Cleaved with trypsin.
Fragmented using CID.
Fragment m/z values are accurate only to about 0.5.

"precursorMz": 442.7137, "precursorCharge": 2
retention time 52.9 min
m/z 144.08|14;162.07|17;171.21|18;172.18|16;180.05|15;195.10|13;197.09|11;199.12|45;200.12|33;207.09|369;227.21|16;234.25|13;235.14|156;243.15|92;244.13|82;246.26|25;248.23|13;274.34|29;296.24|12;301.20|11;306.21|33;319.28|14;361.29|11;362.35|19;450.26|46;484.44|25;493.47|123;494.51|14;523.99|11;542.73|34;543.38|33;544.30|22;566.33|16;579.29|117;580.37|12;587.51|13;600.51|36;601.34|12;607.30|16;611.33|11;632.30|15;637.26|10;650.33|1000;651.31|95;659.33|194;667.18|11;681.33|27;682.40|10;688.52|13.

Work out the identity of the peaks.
{"450.26": "y4", "579.29": "y5", "650.33": "y6", "235.14": "b2", "306.21": "b3", "207.09": "a2", "580.37": "y5+i", "651.31": "y6+i"}

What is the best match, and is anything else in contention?
SFAEMATK (very strong)

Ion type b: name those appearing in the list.
b2 and b3.

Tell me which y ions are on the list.
y4, y5 and y6.